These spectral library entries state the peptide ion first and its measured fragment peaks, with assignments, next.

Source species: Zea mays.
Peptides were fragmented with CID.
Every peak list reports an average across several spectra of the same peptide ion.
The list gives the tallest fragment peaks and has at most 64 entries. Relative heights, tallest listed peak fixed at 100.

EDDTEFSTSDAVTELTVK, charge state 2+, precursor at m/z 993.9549
590.188|100 [b5], 737.250|85 [b6], 572.173|64 [b5-H2O], 1062.551|57 [y10]
1250.629|56 [y12], 690.390|55 [y6], 985.438|44 [parent-H2O++ M+1], 811.456|42
1163.596|39 [y11], 976.434|38, 554.164|36, 824.282|35 [b7]
461.142|35 [b4], 719.245|32 [b6-H2O], 984.937|30 [parent-H2O++], 1397.696|29 [y13]
806.270|29 [b7-H2O], 709.257|28 [a6], 460.306|28 [y4], 443.135|26 [b4-H2O]
860.497|26 [y8], 864.977|25, 347.223|23 [y3], 1253.571|22
864.474|20, 975.518|20 [y9], 425.126|19, 589.346|17 [y5]
907.317|17 [b8-H2O], 975.927|15, 789.462|15 [y7], 900.495|14
562.191|12 [a5], 1253.528|11, 493.183|11 [int(DTEF)], 708.300|10
925.324|10 [b8], 641.197|10, 360.096|10 [b3], 1165.619|10
760.260|10, 727.313|10, 580.218|9, 871.907|9 [y16++]
899.490|9, 677.216|9, 1012.359|9 [b9], 1253.650|9
692.226|9, 967.422|8, 983.531|8, 1129.389|8
1297.485|8 [b12], 883.501|8, 976.340|8, 699.845|7
246.178|7 [y2], 855.976|7, 585.240|7, 1198.421|7 [b11]
890.312|7, 703.264|6, 720.238|6 [b6-H2O M+1], 1526.746|5 [y14]
Confidence: very high

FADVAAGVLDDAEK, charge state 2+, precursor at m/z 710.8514
851.433|100, 917.446|95 [y9], 846.412|87 [y8], 988.482|87 [y10]
334.135|64 [b3], 690.326|55 [y6], 964.484|44, 865.415|33
433.203|33 [b4], 504.243|30 [b5], 577.246|21 [y5], 1093.567|21
457.220|21, 1078.567|20, 789.389|20 [y7], 476.211|20
1202.580|19 [y12], 864.413|18, 778.383|18, 848.405|18
1088.560|17, 405.172|16, 632.298|16 [b7], 343.163|16
575.272|14 [b6], 963.485|14, 462.211|14 [y4], 1077.563|13
315.162|13, 456.238|13, 405.210|12 [a4], 702.350|12 [parent-H2O++ M+1]
1203.561|12, 623.341|11, 343.153|10, 343.168|10
691.338|10 [y6 M+1], 428.208|10, 727.400|10, 623.336|10
721.358|10, 499.288|9, 542.322|9, 318.180|9
615.317|9, 990.473|9, 1095.560|9, 884.497|9
459.219|8 [y9++], 500.300|8, 476.253|8, 700.302|8
754.380|8, 410.183|8, 596.818|8, 328.190|7
482.757|7, 701.849|7 [parent-H2O++], 373.202|7, 458.248|7
304.658|7, 479.235|7, 672.810|7, 724.321|7
Confidence: very high

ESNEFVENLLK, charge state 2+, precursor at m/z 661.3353
715.424|100 [y6], 862.491|98 [y7], 616.357|79 [y5], 442.150|31 [b4-H2O]
991.533|30 [y8], 487.316|21 [y4], 313.108|17 [b3-H2O], 544.195|17
1105.575|16 [y9], 589.216|16 [b5-H2O], 460.160|14 [b4], 526.185|13
598.348|10 [y5-H2O], 607.228|9 [b5], 295.097|9, 572.189|9
973.524|9 [y8-H2O], 331.119|9 [b3], 425.123|8, 590.211|8 [b5-H2O M+1]
688.284|7 [b6-H2O], 433.165|7, 599.342|7 [y5-H2O M+1], 414.153|7
373.277|7 [y3], 603.305|6, 391.153|6 [int(NEF)], 725.409|6
872.476|6, 562.205|6, 561.222|6, 343.154|6 [int(VEN)]
689.275|6 [b6-NH3], 357.170|6 [int(ENL)], 407.112|6, 456.240|6 [int(VENL)]
579.230|5 [a5], 671.258|5, 260.190|5 [y2], 432.166|5 [a4]
543.211|5, 535.278|5, 1203.573|5, 698.399|5 [y6-NH3]
652.323|5 [parent-H2O++], 569.321|4, 706.299|4 [b6], 1192.608|4 [y10]
697.413|4 [y6-H2O]
Confidence: very high

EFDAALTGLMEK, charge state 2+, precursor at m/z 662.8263
791.422|100 [y7], 678.339|79 [y6], 862.455|60 [y8], 1048.522|56 [y10]
801.415|48, 374.128|42 [b3-H2O], 875.425|39, 577.291|35 [y5]
445.168|34 [b4-H2O], 933.497|34 [y9], 930.938|28, 724.329|24
689.842|21, 401.208|21, 407.190|20 [y3], 823.398|20
746.387|17, 259.106|17 [b2-H2O], 249.121|16 [a2], 516.203|16 [b5-H2O]
587.273|15, 534.213|13 [b5], 534.209|12, 520.273|10 [y4]
575.789|10, 620.632|10, 463.176|10 [b4], 607.315|9
811.404|9, 644.809|9, 801.901|9, 231.105|8
866.415|8, 387.149|8, 810.902|8, 392.138|8 [b3]
1150.569|8, 614.289|8, 334.132|7 [int(FDA)], 283.139|7
258.110|7, 632.324|7, 362.665|7, 242.151|7
225.122|6, 626.972|6, 500.230|6, 730.332|6 [b7-H2O]
704.363|6, 488.203|6, 916.438|6, 417.167|6
521.285|6 [y4 M+1], 1035.555|5, 385.235|5 [int(LTGL)], 311.129|5
234.137|5, 824.431|5, 586.271|5, 629.287|5 [b6-H2O]
684.324|5, 814.375|5, 598.237|5, 922.434|5
Confidence: very high

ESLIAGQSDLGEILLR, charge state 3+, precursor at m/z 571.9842
700.425|100 [y6], 514.362|39 [y4], 643.399|19 [y5], 729.390|18
401.279|18 [y3], 813.509|17 [y7], 902.430|17, 496.268|16 [b5-H2O]
814.503|15 [y7 M+1], 901.407|15 [b9], 458.210|13, 928.531|12 [y8]
667.324|12, 929.546|12 [y8 M+1], 839.896|11, 557.714|11
628.316|11, 603.273|11, 758.361|11, 681.334|11 [b7-H2O]
362.184|10, 564.774|10, 199.070|9 [b2-H2O], 383.179|9
401.189|9, 330.164|9 [b3], 769.419|9, 251.145|9
823.490|9, 672.361|9, 314.200|8 [int(SLI)], 582.328|8
480.212|8, 560.205|8, 632.289|8, 1015.574|8 [y9]
707.285|8, 463.717|8, 447.746|8, 484.193|8
839.393|8, 682.408|8 [y6-H2O], 895.456|7, 765.359|7
566.357|7, 577.313|7, 657.338|7, 527.262|7
684.875|7, 396.146|7, 558.731|7, 514.273|7 [b5]
314.130|7, 425.233|7 [b4-H2O], 911.503|7 [y8-NH3], 1183.636|7 [y11-NH3]
671.183|7, 738.344|7, 464.226|7, 610.334|6
877.428|6, 562.313|6, 497.330|6 [y4-NH3], 686.346|6
Confidence: very high

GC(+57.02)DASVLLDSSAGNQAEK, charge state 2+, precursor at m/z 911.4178
1006.429|100 [y10], 1119.515|77 [y11], 1232.598|64 [y12], 891.406|59 [y9]
590.216|58 [b6], 703.298|55 [b7], 816.380|53 [b8], 572.204|50 [b6-H2O]
685.289|47 [b7-H2O], 646.305|47 [y6], 717.341|39 [y7], 804.372|36 [y8]
491.148|35 [b5], 1010.511|32, 798.369|31 [b8-H2O], 902.404|27 [parent-H2O++]
404.115|27 [b4], 810.432|26, 931.405|23 [b9], 562.220|22 [a6]
Confidence: very high